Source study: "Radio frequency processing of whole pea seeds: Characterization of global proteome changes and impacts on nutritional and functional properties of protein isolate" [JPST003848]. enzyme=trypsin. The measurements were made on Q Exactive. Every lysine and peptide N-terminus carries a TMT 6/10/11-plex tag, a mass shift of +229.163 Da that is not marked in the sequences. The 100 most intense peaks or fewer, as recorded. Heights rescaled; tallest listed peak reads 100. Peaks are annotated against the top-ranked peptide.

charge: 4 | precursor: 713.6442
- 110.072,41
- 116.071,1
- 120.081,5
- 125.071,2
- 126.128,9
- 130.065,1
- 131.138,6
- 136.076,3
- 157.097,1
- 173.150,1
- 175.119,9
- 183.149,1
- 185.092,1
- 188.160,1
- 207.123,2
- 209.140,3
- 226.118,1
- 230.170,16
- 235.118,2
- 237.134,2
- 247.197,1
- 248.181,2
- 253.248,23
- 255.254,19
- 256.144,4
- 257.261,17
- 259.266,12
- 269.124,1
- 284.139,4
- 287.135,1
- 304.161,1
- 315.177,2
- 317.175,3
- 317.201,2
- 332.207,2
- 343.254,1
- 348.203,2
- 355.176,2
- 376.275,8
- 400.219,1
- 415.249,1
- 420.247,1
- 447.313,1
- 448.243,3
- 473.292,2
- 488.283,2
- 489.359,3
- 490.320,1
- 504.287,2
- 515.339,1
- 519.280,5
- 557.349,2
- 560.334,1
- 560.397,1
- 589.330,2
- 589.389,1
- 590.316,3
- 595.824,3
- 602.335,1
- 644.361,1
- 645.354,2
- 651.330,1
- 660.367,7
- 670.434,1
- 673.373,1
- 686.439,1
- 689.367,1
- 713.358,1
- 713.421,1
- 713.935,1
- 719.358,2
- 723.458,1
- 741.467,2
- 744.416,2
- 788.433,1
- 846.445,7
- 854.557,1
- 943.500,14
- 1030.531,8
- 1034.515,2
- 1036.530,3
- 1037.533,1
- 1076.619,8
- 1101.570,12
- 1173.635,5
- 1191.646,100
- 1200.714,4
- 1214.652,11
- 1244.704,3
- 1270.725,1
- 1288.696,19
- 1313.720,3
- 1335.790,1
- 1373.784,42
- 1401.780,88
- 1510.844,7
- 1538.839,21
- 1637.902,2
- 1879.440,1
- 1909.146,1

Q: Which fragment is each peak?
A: 175.119 [y1 +R]; 304.161 [y2 +E]; 488.283 [y4 +AL]; 589.330 [y5 +T]; 660.367 [y6 +A]; 846.445 [y7 +W]; 943.500 [y8 +P]; 1030.531 [y9 +S]; 1101.570 [y10 +A]; 1214.652 [y11 +L]; 1313.720 [y12 +V]; 317.201 [b1 +S]; 448.243 [b2 +M]; 519.280 [b3 +A]; 590.316 [b4 +A]; 719.358 [b5 +E]; 1076.619 [b6 +K]; 1191.646 [b7 +D]; 1288.696 [b8 +P]; 1401.780 [b9 +L]; 1538.839 [b10 +H]; 1637.902 [b11 +V]; 287.135 [y2-NH3]; 400.219 [y3-NH3]; 1173.635 [b7-H2O]; 420.247 [a2]; 1373.784 [a9]; 1510.844 [a10]; 157.097 [internal SP-CO]; 185.092 [internal SP]; 209.140 [internal HV-CO]; 237.134 [internal HV]; 256.144 [internal PW-CO]; 284.139 [internal PW]; 348.203 [internal PLH]; 355.176 [internal PWA]; 473.292 [internal KD]; 602.335 [internal EKD]; 673.373 [internal AEKD]; 110.072 [immonium H]; 230.170 [whole tag]; 126.128 [reporter ion]; 131.138 [reporter ion]

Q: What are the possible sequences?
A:
1) SMAAEKDPLHVLASPWATALER (confident, 99%)